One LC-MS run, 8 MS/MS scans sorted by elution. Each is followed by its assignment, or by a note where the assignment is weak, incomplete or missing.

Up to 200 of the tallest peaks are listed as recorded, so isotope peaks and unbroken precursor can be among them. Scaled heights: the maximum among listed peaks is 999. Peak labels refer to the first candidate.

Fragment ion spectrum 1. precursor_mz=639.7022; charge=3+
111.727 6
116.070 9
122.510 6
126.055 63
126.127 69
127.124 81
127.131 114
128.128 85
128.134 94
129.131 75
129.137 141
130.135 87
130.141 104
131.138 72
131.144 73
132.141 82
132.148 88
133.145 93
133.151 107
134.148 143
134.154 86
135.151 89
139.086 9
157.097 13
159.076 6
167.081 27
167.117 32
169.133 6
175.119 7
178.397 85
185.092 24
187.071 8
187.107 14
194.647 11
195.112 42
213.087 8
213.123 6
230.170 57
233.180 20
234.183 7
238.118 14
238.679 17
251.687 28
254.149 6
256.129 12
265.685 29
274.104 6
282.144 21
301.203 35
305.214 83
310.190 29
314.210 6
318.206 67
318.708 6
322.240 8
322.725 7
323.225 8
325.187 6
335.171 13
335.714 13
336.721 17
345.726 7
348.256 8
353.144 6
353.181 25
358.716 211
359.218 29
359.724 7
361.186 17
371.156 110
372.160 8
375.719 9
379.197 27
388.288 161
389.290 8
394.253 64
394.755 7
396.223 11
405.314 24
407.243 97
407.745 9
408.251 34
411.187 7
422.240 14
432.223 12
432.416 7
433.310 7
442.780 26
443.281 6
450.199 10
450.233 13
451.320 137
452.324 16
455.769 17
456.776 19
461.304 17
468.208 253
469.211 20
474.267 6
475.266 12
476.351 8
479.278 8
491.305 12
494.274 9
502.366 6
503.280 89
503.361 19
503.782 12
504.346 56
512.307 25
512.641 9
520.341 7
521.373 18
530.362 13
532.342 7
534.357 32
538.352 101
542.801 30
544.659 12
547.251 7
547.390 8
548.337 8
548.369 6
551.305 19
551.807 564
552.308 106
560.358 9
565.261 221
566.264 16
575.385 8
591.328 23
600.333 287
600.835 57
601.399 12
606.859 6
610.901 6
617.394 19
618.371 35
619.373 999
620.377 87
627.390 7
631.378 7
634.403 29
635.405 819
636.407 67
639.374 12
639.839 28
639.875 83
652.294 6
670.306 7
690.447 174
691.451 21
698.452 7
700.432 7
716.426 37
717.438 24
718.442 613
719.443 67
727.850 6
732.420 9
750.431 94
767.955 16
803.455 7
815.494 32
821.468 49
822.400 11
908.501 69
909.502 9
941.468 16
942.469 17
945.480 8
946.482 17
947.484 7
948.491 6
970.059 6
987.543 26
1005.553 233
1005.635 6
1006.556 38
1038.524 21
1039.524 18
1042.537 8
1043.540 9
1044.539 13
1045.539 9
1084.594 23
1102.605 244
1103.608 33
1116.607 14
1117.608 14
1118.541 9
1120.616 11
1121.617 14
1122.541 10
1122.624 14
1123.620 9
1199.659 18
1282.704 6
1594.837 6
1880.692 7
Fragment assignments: 126.127 tag reporter, 127.124 tag reporter, 127.131 tag reporter, 128.128 tag reporter, 128.134 tag reporter, 129.131 tag reporter, 129.137 tag reporter, 130.135 tag reporter, 130.141 tag reporter, 131.138 tag reporter, 131.144 tag reporter, 132.141 tag reporter, 132.148 tag reporter, 133.145 tag reporter, 133.151 tag reporter, 134.148 tag reporter, 134.154 tag reporter, 135.151 tag reporter, 157.097 PS-CO internal, 159.076 SA internal, 167.081 PS-H2O internal, 167.117 PP-CO internal, 185.092 PS internal, 187.071 AD internal, 195.112 PP internal, 213.087 DP internal, 238.118 PSA-H2O internal, 256.129 PSA internal, 274.104 SAD internal, 282.144 PPS internal, 305.214 cleaved tag, 310.190 b3++, 318.206 y3++, 318.708 y3++ iso1, 353.181 PPSA internal, 371.156 PSAD internal, 372.160 PSAD internal iso1, 375.719 y4++, 379.197 PPPS internal, 405.314 a1, 433.310 y1-H2O, 450.233 PPPSA internal, 451.320 y1, 452.324 y1 iso1, 456.776 b6++, 468.208 PPSAD internal, 469.211 PPSAD internal iso1, 476.351 a2, 494.274 y7-H2O++, 503.280 y7++, 503.782 y7++ iso1, 504.346 b2, 520.341 y2-H2O, 538.352 y2, 542.801 y8-H2O++, 551.807 y8++, 552.308 y8++ iso1, 565.261 PPPSAD internal, 566.264 PPPSAD internal iso1, 591.328 y9-H2O++, 600.333 y9++, 600.835 y9++ iso1, 617.394 y3-H2O, 619.373 b3, 620.377 b3 iso1, 635.405 y3, 636.407 y3 iso1, 690.447 a4, 691.451 a4 iso1, 700.432 b4-H2O, 718.442 b4, 719.443 b4 iso1, 732.420 y4-H2O, 750.431 y4, 803.455 y5-H2O, 815.494 b5, 821.468 y5, 908.501 y6, 909.502 y6 iso1, 987.543 y7-H2O, 1005.553 y7, 1006.556 y7 iso1, 1084.594 y8-H2O, 1102.605 y8, 1103.608 y8 iso1, 1199.659 y9, 1282.704 b10
Top hit: K(+304.21)ADVPPPSADPSK(+304.21)
Posterior probability: 95%
Mods: a TMTpro tag on K1 and a TMTpro tag on K13; Molecular formula: C73[13C]14H143N17[15N]4O26; Monoisotopic mass: 1916.0864 Da; Intensity explained: 79%; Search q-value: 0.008; Source protein: Suppressor protein STM1 (STM1, P39015)

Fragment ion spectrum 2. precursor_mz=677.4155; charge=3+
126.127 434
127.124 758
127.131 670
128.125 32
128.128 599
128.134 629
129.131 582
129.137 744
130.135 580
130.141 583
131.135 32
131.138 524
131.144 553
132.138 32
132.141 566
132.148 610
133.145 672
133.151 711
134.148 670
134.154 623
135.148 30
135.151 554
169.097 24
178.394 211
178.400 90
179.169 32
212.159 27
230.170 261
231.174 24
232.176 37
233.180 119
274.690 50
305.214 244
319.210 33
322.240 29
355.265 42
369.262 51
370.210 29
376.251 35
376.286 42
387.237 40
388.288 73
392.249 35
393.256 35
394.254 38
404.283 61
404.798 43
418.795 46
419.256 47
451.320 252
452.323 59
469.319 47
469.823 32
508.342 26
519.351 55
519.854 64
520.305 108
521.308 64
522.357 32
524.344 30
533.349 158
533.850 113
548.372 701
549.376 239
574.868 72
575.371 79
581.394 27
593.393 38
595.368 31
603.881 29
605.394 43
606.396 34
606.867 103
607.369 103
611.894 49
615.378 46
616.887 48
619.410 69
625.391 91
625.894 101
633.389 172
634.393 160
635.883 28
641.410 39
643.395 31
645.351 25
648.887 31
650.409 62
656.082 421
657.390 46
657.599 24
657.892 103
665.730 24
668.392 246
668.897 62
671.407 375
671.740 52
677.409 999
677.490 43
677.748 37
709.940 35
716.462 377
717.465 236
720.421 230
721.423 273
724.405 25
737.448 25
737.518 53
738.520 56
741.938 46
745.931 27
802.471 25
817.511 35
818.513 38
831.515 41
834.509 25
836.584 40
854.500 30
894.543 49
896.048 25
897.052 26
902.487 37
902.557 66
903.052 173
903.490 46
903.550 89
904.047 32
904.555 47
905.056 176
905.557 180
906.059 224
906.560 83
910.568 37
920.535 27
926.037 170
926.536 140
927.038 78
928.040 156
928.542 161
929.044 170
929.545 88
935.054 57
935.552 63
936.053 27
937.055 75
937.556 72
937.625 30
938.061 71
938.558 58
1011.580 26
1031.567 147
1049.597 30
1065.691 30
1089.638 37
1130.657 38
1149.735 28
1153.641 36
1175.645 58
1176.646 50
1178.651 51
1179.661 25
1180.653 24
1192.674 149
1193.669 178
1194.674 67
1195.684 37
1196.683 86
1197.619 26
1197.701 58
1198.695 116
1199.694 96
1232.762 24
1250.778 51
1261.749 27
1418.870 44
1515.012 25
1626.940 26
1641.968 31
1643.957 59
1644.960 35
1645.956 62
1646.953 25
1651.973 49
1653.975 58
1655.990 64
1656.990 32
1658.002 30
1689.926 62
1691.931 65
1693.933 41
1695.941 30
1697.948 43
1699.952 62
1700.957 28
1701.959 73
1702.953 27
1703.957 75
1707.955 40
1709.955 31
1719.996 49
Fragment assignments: 126.127 tag reporter, 127.124 tag reporter, 127.131 tag reporter, 128.125 tag reporter, 128.128 tag reporter, 128.134 tag reporter, 129.131 tag reporter, 129.137 tag reporter, 130.135 tag reporter, 130.141 tag reporter, 131.135 tag reporter, 131.138 tag reporter, 131.144 tag reporter, 132.138 tag reporter, 132.141 tag reporter, 132.148 tag reporter, 133.145 tag reporter, 133.151 tag reporter, 134.148 tag reporter, 134.154 tag reporter, 135.148 tag reporter, 135.151 tag reporter, 274.690 y2++, 305.214 cleaved tag, 369.262 b1++, 418.795 b2++, 451.320 y1, 452.323 y1 iso1, 469.319 b3++, 469.823 b3++ iso1, 524.344 b4-H2O++, 533.349 b4++, 533.850 b4++ iso1, 548.372 y2, 549.376 y2 iso1, 606.867 b5++, 607.369 b5++ iso1, 619.410 y3, 657.390 b6++, 657.892 b6++ iso1, 671.407 precursor-NH3+++, 671.740 precursor-NH3+++ iso1, 716.462 y4, 717.465 y4 iso1, 737.518 b1, 738.520 b1 iso1, 817.511 y5, 818.513 y5 iso1, 836.584 b2, 937.625 b3, 1065.691 b4, 1175.645 y8-H2O, 1176.646 y8-H2O iso1
Top hit: (+304.21)-K(+304.21)VTQM(+15.99)TPAPK(+304.21) as its M+1 isotope
Posterior probability: 99%
Mods: a TMTpro tag on the N-terminus, a TMTpro tag on K1, oxidation on M5 and a TMTpro tag on K10; Molecular formula: C72[13C]21H160N16[15N]6O24S; Monoisotopic mass: 2028.2223 Da; Intensity explained: 58%; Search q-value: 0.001; Source protein: Large ribosomal subunit protein eL36B (RPL36B, O14455)

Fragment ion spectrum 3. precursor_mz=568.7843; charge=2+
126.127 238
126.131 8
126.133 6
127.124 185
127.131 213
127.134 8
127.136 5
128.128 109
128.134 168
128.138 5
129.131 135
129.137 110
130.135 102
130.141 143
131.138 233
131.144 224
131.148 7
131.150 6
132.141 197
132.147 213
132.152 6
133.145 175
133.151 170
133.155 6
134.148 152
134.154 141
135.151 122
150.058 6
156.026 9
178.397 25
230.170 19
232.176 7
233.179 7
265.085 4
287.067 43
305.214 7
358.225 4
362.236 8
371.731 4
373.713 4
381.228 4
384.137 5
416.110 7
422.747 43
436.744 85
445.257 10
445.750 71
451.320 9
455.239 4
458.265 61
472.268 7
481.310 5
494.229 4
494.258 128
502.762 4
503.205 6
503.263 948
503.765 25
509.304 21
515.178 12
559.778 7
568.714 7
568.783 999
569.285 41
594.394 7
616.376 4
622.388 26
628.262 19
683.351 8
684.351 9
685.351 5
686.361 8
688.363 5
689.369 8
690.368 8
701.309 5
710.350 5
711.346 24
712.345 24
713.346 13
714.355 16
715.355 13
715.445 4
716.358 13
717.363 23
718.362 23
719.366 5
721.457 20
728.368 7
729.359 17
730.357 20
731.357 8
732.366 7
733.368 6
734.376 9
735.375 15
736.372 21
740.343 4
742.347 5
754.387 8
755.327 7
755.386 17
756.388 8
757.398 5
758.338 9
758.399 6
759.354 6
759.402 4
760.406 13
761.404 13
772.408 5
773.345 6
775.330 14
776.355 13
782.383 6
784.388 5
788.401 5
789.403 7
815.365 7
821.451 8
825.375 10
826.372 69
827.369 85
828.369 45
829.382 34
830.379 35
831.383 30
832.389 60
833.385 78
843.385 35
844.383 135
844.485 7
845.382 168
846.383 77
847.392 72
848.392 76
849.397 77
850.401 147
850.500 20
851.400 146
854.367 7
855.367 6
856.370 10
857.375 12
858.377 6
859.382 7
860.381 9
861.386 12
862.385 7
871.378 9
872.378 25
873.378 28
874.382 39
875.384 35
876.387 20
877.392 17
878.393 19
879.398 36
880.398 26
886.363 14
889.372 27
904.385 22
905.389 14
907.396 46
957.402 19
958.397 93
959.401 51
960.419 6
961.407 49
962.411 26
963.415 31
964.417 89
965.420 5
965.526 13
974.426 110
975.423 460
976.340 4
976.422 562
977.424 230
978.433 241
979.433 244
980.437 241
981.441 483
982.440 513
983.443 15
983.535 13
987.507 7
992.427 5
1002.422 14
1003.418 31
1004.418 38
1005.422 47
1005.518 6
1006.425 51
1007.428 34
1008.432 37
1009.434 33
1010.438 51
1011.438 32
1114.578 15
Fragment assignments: 126.127 tag reporter, 126.131 tag reporter, 126.133 tag reporter, 127.124 tag reporter, 127.131 tag reporter, 127.134 tag reporter, 127.136 tag reporter, 128.128 tag reporter, 128.134 tag reporter, 128.138 tag reporter, 129.131 tag reporter, 129.137 tag reporter, 130.135 tag reporter, 130.141 tag reporter, 131.138 tag reporter, 131.144 tag reporter, 131.148 tag reporter, 131.150 tag reporter, 132.141 tag reporter, 132.147 tag reporter, 132.152 tag reporter, 133.145 tag reporter, 133.151 tag reporter, 133.155 tag reporter, 134.148 tag reporter, 134.154 tag reporter, 135.151 tag reporter, 150.058 y1, 287.067 y2, 305.214 cleaved tag, 362.236 b1, 416.110 y3, 481.310 a2, 509.304 b2, 515.178 y4, 559.778 precursor-H2O++, 568.783 precursor++, 569.285 precursor++ iso1, 594.394 a3, 622.388 b3, 628.262 y5, 721.457 b4, 775.330 y6, 850.500 b5, 987.507 b6
Top hit: (+304.21)-GFIVEDM with a sodium ion in place of a proton (+21.982 Da); the site is not settled
Posterior probability: 40%

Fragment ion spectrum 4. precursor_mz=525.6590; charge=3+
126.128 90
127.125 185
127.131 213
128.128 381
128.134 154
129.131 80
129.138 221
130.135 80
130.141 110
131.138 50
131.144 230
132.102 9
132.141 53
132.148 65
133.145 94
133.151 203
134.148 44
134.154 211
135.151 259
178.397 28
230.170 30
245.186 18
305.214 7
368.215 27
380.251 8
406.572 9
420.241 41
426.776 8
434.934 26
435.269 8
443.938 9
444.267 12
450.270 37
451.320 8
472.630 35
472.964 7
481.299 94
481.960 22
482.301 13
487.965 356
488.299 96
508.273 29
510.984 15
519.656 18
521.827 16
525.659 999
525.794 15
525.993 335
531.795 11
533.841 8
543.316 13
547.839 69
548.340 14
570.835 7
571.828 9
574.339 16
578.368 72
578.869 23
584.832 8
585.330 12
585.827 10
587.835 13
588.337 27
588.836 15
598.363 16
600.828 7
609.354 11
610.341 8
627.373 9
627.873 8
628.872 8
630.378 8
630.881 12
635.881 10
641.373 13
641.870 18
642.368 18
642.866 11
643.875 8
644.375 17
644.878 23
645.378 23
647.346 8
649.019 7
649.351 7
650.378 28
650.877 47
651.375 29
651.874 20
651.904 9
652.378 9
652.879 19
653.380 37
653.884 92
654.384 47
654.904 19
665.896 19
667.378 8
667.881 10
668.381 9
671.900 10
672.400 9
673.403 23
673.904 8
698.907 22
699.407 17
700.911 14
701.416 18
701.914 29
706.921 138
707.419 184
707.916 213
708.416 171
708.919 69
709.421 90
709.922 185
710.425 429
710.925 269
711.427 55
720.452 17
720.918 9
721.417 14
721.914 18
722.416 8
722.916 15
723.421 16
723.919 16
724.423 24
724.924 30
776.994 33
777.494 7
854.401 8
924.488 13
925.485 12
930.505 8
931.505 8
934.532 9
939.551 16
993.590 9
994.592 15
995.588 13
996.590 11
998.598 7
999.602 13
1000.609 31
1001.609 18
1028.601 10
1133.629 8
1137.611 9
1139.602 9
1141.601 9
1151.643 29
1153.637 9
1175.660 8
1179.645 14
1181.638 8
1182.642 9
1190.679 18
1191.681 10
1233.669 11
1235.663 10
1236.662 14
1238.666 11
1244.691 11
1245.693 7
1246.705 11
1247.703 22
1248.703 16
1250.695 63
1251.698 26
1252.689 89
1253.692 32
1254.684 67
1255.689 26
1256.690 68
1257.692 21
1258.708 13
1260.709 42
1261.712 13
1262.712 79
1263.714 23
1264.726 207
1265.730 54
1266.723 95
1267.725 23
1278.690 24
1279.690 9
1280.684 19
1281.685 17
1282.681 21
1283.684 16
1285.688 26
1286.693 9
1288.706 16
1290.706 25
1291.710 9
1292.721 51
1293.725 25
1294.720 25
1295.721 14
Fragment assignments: nothing assigned
Top hit: none found

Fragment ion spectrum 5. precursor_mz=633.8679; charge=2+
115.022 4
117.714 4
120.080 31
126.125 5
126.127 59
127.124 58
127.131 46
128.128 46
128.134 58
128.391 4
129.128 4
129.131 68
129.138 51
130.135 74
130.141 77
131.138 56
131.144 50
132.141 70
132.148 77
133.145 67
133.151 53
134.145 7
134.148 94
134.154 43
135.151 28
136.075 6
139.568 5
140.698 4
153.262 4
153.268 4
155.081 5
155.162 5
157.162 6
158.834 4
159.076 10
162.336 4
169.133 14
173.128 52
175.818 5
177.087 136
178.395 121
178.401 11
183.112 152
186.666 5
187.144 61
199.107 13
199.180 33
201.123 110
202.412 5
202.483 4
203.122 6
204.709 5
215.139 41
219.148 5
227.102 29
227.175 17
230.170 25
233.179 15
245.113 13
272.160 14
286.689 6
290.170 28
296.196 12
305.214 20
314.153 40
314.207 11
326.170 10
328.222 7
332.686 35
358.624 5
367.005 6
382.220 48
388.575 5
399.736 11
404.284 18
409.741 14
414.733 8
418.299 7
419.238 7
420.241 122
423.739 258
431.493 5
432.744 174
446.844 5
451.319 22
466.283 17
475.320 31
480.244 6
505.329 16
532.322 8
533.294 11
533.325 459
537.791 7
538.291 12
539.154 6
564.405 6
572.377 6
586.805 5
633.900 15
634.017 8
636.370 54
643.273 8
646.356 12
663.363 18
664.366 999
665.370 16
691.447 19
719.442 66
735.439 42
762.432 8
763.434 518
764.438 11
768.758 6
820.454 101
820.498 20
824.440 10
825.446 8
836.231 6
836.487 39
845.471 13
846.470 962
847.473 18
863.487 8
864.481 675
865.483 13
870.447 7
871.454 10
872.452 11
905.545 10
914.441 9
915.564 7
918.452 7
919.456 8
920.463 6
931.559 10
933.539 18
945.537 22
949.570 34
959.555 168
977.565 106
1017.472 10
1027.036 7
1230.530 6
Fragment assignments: 126.125 tag reporter, 126.127 tag reporter, 127.124 tag reporter, 127.131 tag reporter, 128.128 tag reporter, 128.134 tag reporter, 129.128 tag reporter, 129.131 tag reporter, 129.138 tag reporter, 130.135 tag reporter, 130.141 tag reporter, 131.138 tag reporter, 131.144 tag reporter, 132.141 tag reporter, 132.148 tag reporter, 133.145 tag reporter, 133.151 tag reporter, 134.145 tag reporter, 134.148 tag reporter, 134.154 tag reporter, 135.151 tag reporter, 159.076 y2-H2O, 173.128 VT-CO internal, 177.087 y2, 183.112 VT-H2O internal, 187.144 TI-CO internal, 199.180 II-CO internal, 201.123 VT internal, 215.139 TI internal, 227.175 II internal, 272.160 y3-H2O, 290.170 y3, 296.196 VTI-H2O internal, 305.214 cleaved tag, 314.207 VTI internal, 328.222 TII internal, 420.241 b1, 505.329 a2, 533.325 b2, 636.370 a3, 646.356 b3-H2O, 664.366 b3, 665.370 b3 iso1, 735.439 a4, 763.434 b4, 764.438 b4 iso1, 836.487 a5, 846.470 b5-H2O, 847.473 b5-H2O iso1, 864.481 b5, 865.483 b5 iso1, 949.570 a6, 959.555 b6-H2O, 977.565 b6
Top hit: (+304.21)-DLMVTIISA
Posterior probability: 99%
Mods: a TMTpro tag on the N-terminus; Molecular formula: C50[13C]7H100N10[15N]2O17S; Monoisotopic mass: 1265.7226 Da; Intensity explained: 79%; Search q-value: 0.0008

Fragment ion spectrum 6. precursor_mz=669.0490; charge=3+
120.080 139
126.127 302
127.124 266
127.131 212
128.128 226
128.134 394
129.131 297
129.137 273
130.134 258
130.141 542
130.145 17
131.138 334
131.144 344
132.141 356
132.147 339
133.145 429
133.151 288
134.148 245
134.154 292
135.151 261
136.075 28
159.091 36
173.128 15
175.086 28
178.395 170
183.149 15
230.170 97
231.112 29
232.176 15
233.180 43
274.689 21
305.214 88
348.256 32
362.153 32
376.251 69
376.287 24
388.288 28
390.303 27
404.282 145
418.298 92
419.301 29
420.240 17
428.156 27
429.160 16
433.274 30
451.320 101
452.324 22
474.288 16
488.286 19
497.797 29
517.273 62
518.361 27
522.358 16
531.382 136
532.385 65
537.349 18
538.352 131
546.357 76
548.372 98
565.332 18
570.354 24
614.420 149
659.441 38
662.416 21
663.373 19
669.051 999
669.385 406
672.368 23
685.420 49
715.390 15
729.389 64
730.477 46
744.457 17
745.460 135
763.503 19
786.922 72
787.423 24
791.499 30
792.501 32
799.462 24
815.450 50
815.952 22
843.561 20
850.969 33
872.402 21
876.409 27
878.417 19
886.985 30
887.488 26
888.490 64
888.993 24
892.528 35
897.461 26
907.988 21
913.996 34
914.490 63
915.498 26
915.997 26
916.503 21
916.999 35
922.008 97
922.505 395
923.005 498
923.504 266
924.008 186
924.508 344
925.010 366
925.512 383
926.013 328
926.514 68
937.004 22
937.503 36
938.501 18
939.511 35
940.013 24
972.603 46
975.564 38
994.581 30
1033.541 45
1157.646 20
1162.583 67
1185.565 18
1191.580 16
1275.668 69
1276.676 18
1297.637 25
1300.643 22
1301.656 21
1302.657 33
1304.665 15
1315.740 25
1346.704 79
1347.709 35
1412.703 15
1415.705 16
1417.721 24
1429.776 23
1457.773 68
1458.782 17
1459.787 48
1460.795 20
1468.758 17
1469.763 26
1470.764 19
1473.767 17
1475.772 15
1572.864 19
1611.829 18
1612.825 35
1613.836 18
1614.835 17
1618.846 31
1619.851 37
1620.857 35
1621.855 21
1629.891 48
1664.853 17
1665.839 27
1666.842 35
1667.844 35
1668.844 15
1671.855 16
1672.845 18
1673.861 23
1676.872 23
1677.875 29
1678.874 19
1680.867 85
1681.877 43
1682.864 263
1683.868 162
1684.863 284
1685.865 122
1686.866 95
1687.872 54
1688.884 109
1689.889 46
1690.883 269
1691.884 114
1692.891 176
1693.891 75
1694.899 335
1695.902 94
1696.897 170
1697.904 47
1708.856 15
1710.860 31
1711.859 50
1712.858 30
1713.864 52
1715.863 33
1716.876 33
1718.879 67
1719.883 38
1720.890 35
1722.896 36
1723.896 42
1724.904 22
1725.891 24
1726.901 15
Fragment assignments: nothing assigned
Top hit: no confident match

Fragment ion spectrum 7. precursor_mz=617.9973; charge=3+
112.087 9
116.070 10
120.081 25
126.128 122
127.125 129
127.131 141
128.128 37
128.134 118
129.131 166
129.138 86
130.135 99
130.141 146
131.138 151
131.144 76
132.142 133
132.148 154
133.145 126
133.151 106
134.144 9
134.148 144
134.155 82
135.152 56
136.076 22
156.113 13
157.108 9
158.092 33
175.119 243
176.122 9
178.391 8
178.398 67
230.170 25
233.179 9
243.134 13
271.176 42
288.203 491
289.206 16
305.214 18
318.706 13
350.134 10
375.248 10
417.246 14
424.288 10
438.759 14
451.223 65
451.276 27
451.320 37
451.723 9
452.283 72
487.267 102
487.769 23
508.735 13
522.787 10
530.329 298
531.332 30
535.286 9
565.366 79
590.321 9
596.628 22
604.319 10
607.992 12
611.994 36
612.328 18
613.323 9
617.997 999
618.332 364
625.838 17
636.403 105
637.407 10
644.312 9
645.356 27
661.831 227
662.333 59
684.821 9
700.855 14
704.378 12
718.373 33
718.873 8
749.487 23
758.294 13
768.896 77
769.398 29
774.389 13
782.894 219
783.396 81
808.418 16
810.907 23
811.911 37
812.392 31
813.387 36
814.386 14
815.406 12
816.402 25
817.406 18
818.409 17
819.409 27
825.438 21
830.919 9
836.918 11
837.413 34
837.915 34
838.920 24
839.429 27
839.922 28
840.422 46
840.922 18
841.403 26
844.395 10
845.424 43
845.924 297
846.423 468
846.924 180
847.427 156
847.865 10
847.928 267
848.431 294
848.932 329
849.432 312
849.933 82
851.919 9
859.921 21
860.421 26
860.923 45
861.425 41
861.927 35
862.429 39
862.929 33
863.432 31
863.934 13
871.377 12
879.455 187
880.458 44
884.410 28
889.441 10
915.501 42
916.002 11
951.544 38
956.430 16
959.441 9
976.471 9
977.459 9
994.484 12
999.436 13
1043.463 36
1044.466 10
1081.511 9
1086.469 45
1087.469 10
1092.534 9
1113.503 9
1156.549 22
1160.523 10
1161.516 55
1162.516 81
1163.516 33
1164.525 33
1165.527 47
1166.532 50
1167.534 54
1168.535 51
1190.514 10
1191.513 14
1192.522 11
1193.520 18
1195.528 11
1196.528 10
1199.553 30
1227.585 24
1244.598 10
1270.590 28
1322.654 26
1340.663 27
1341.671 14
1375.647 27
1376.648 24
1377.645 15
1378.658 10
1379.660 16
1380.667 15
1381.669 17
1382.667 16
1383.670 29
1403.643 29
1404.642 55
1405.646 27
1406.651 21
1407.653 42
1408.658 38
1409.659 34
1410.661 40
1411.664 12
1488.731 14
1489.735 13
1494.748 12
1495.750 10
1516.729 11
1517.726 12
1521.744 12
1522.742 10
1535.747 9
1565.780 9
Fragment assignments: 112.087 imm(R-NH3), 120.081 imm(F), 126.128 tag reporter, 127.125 tag reporter, 127.131 tag reporter, 128.128 tag reporter, 128.134 tag reporter, 129.131 tag reporter, 129.138 tag reporter, 130.135 tag reporter, 130.141 tag reporter, 131.138 tag reporter, 131.144 tag reporter, 132.142 tag reporter, 132.148 tag reporter, 133.145 tag reporter, 133.151 tag reporter, 134.144 tag reporter, 134.148 tag reporter, 134.155 tag reporter, 135.152 tag reporter, 136.076 imm(Y), 157.108 y1-H2O, 158.092 y1-NH3, 175.119 y1, 176.122 y1 iso1, 271.176 y2-NH3, 288.203 y2, 289.206 y2 iso1, 305.214 cleaved tag, 350.134 AYD internal, 417.246 y3, 424.288 a1, 452.283 b1, 508.735 y8++, 530.329 y4, 531.332 y4 iso1, 565.366 b2, 611.994 precursor-H2O+++, 612.328 precursor-H2O+++ iso1, 617.997 precursor+++, 618.332 precursor+++ iso1, 636.403 b3, 637.407 b3 iso1, 644.312 y11++, 645.356 y5, 700.855 y12++, 749.487 b4, 808.418 y6, 879.455 y7, 880.458 y7 iso1, 999.436 y8-NH3, 1086.469 y9-NH3, 1087.469 y9-NH3 iso1, 1199.553 y10-NH3, 1270.590 y11-NH3, 1322.654 b9, 1383.670 y12-NH3
Top hit: (+304.21)-FLALSDAYDLELR plus a sodium ion in place of a proton (+21.982 Da), site not determined
Posterior probability: 90%
Source protein: Purine nucleoside phosphorylase (PNP1, Q05788)

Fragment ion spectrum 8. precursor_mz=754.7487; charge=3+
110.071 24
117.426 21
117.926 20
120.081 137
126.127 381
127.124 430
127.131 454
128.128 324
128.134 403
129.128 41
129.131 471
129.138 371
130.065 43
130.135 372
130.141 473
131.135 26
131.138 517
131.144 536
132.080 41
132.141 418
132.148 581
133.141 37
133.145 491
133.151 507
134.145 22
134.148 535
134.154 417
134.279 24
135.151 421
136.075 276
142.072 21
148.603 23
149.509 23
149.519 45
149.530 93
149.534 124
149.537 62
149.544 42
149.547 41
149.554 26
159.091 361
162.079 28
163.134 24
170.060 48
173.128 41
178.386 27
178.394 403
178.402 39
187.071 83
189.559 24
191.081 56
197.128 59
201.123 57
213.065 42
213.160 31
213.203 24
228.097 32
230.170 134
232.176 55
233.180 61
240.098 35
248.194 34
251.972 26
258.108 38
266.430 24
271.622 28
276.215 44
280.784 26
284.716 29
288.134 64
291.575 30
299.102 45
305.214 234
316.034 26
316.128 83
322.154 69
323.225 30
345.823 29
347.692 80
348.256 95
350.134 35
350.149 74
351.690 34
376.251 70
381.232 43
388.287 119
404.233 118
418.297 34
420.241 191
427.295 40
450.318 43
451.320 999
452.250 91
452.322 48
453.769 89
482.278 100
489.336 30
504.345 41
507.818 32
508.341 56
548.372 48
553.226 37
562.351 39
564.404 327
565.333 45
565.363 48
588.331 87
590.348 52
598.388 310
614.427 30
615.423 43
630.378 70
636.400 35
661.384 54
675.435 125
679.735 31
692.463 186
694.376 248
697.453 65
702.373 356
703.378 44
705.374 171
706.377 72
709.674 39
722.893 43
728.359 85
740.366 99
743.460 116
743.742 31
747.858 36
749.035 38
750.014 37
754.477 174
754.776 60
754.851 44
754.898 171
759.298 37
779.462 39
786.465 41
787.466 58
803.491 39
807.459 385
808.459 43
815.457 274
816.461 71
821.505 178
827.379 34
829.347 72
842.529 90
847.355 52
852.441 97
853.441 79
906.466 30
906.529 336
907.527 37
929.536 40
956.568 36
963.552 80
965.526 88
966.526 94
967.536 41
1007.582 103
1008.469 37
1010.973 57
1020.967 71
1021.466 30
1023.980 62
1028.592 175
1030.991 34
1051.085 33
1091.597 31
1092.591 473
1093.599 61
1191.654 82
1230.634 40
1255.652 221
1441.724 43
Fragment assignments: 126.127 tag reporter, 127.124 tag reporter, 127.131 tag reporter, 128.128 tag reporter, 128.134 tag reporter, 129.128 tag reporter, 129.131 tag reporter, 129.138 tag reporter, 130.135 tag reporter, 130.141 tag reporter, 131.135 tag reporter, 131.138 tag reporter, 131.144 tag reporter, 132.141 tag reporter, 132.148 tag reporter, 133.141 tag reporter, 133.145 tag reporter, 133.151 tag reporter, 134.145 tag reporter, 134.148 tag reporter, 134.154 tag reporter, 135.151 tag reporter, 136.075 imm(Y), 159.091 imm(W), 305.214 cleaved tag, 350.134 GEY internal, 451.320 y1, 452.250 b1, 452.322 y1 iso1, 564.404 y2, 565.333 b2, 630.378 b3-CH4SO, 675.435 y3-NH3, 692.463 y3, 694.376 b3, 743.460 b4-CH4SO, 779.462 a4, 803.491 y4-H2O, 807.459 b4, 808.459 b4 iso1, 821.505 y4, 842.529 b5-CH4SO, 906.529 b5, 907.527 b5 iso1, 963.552 b6, 1007.582 y5, 1028.592 b7-CH4SO, 1092.591 b7, 1093.599 b7 iso1, 1191.654 b8-CH4SO, 1255.652 b8, 1441.724 b9
Top hit: (+304.21)-M(+15.99)LELVGEYWEQLK(+304.21)
Posterior probability: 99%
Mods: a TMTpro tag on the N-terminus, oxidation on M1 and a TMTpro tag on K13; Molecular formula: C92[13C]14H166N18[15N]4O29S; Monoisotopic mass: 2261.2263 Da; Intensity explained: 63%; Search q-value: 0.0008; Source protein: Cytochrome b-c1 complex subunit 6, mitochondrial (QCR6, P00127)

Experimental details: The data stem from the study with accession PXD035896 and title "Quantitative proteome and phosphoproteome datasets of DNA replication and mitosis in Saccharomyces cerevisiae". The sample derives from Saccharomyces cerevisiae. The protease used was trypsin. For these spectra the fragmentation method was HCD.